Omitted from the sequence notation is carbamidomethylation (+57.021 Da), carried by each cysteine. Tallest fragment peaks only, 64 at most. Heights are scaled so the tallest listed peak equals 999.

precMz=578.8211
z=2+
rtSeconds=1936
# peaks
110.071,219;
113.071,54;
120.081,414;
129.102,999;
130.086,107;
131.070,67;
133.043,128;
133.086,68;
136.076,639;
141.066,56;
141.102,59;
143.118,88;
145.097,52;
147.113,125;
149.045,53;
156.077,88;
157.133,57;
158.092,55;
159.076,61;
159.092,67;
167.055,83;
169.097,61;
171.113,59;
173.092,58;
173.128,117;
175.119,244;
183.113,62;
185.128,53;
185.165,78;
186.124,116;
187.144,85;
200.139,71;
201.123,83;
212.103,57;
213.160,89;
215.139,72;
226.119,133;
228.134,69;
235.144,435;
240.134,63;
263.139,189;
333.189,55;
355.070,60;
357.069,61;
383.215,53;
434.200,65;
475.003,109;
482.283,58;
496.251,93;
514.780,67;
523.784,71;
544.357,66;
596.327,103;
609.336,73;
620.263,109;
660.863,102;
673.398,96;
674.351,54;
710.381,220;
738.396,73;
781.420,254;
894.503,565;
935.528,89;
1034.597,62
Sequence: YVLATLYGTR, 0.99
Mods: none | Elemental formula: C54H85N13O15 | Calculated mass: 1155.6288 Da | Mass error: -1.0 ppm | Matched intensity: 34% | Bonds covered: 7 of 9 | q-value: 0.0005 | Protein: Protein purity of essence (poe, Q9VLT5) | Measured neutral mass: 1155.628 Da | Order not shown by the fragments: Y1-V2, G8-T9
Assigned peaks: 136.076 [immonium Y]; 158.092 [y1-NH3]; 175.119 [y1]; 235.144 [a2]; 263.139 [b2]; 333.189 [y3]; 496.251 [y4]; 609.336 [y5]; 710.381 [y6]; 781.420 [y7]; 894.503 [y8]

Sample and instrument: The biological material was derived from Drosophila melanogaster. Protease for the digest: trypsin. The spectra come from Orbitrap Eclipse, and fragmentation was by HCD.